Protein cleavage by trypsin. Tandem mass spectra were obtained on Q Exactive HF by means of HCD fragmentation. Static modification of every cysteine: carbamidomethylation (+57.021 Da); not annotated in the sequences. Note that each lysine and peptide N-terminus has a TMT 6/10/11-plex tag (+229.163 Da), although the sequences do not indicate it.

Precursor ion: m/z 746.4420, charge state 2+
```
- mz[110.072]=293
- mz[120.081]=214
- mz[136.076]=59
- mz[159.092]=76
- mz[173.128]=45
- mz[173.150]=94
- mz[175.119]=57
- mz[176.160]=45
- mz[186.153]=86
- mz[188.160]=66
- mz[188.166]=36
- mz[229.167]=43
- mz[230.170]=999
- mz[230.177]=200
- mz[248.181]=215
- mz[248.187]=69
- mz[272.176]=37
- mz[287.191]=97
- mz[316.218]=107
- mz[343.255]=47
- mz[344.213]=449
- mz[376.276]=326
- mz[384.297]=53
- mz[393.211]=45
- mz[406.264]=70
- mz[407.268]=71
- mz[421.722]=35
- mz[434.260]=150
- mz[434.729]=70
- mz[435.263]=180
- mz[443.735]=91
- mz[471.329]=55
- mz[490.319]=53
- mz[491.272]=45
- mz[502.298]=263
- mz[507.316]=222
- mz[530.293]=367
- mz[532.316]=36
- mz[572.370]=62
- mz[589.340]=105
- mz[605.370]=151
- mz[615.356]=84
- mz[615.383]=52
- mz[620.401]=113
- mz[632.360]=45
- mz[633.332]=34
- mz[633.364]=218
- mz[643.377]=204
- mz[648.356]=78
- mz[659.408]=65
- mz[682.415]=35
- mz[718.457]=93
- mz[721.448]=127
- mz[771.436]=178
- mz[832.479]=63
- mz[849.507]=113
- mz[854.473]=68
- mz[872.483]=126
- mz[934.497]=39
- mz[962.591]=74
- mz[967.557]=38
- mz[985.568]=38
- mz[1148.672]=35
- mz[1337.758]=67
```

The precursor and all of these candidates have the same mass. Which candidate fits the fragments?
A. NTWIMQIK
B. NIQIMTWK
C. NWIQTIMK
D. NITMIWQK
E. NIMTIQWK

C. b and y ions matched: 3 for A, 3 for B, 13 for C, 3 for D and 3 for E.

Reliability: almost certain
Peak labels: {"159.092": "W immonium", "230.170": "intact tag", "316.218": "a1", "344.213": "b1", "376.276": "y1", "502.298": "a2", "507.316": "y2", "530.293": "b2", "615.383": "a3", "620.401": "y3", "643.377": "b3", "721.448": "y4", "771.436": "b4", "832.479": "y5-NH3", "849.507": "y5", "854.473": "b5-H2O", "872.483": "b5", "962.591": "y6", "967.557": "b6-H2O", "985.568": "b6", "1148.672": "y7"}